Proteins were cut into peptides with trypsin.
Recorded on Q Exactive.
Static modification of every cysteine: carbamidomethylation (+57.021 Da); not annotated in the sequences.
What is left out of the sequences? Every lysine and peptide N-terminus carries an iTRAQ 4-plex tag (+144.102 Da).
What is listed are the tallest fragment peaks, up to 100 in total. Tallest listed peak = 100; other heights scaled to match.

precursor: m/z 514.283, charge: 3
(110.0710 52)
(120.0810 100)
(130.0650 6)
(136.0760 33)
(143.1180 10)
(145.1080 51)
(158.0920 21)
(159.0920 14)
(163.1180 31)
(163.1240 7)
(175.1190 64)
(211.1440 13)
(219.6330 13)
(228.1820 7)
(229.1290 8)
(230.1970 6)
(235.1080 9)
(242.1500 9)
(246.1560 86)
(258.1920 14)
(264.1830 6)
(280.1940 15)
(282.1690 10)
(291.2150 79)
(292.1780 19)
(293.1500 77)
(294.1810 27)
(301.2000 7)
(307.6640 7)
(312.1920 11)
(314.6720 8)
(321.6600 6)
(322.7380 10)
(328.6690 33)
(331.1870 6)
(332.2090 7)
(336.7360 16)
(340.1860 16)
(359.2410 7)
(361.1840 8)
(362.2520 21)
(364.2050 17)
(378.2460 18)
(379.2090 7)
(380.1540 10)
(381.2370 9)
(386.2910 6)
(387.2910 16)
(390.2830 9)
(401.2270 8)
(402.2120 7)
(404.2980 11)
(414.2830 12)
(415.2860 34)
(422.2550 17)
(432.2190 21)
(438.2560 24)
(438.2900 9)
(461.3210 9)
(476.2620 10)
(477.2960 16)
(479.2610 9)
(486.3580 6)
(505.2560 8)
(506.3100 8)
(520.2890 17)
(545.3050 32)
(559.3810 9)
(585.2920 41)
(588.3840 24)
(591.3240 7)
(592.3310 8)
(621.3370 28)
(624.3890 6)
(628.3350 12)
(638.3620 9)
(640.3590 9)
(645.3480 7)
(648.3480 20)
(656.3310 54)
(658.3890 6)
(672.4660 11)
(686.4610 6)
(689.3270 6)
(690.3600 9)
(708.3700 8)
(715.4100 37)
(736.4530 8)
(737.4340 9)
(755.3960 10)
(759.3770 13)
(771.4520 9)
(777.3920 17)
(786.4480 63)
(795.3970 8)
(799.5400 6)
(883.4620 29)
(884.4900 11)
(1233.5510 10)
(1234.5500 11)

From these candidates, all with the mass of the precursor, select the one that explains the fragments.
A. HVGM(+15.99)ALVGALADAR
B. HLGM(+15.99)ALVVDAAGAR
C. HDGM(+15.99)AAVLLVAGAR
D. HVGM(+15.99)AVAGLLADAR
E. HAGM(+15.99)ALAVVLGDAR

D, namely HVGM(+15.99)AVAGLLADAR.

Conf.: firm
Peak annotations: 175.12 (y1 +R), 246.16 (y2 +A), 361.18 (y3 +D), 432.22 (y4 +A), 545.31 (y5 +L), 658.39 (y6 +L), 715.41 (y7 +G), 786.45 (y8 +A), 282.17 (b1 +H), 381.24 (b2 +V), 438.26 (b3 +G), 219.63 (b3^2), 585.29 (b4 +M(+15.99)), 293.15 (b4^2), 656.33 (b5 +A), 328.67 (b5^2), 755.40 (b6 +V), 883.46 (b8 +AG), 648.35 (b12^2), 158.09 (y1-NH3), 229.13 (y2-NH3), 621.34 (y13-H2O^2), 592.33 (b5-CH4SO), 628.34 (a5), 242.15 (AVA internal), 110.07 (immonium H), 145.11 (whole tag)